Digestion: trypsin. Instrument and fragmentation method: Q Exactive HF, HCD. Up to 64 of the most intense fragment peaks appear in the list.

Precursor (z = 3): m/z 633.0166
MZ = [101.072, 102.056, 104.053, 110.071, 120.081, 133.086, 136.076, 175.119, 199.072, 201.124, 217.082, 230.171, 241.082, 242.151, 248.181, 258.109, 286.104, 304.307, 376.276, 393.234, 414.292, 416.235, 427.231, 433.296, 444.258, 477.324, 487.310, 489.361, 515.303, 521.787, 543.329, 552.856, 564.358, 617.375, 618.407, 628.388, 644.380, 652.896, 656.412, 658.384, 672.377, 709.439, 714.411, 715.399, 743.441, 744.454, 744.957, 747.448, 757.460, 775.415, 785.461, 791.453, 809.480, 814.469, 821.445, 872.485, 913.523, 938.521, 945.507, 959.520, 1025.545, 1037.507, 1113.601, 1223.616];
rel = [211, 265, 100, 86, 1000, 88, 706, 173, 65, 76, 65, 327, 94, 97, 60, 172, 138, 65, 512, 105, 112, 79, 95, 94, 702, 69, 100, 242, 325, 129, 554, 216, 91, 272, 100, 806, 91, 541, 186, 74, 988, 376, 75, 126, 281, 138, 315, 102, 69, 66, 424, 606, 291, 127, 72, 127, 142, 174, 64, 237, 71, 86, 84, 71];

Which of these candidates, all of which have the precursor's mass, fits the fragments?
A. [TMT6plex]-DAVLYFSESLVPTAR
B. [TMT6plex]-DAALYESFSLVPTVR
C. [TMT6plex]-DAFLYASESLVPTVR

Option A.

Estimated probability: 99%
Annotated peaks:
y1 175.119
y4 444.258
y5 543.329
y6 656.412
y7 743.441
y8 872.485
y9 959.520
b2 416.235
b3 515.303
b4 628.388
b5 791.453
b6 938.521
b7 1025.545
y4-NH3 427.231
b9-H2O 1223.616
a3 487.310
SE-H2O internal 199.072
SL internal 201.124
SE internal 217.082
imm(E) 102.056
imm(F) 120.081
imm(Y) 136.076
cleaved tag 230.171
Apparently also in the isolation window: [TMT6plex]-ALEELQEALAEK[TMT6plex]EELK[TMT6plex]/4 at m/z 633.37, with y1 376.276, b2 414.292, y2 489.361, y3 618.407, b4 672.377, y4 747.448, b5 785.461, b6 913.523, b8 1113.601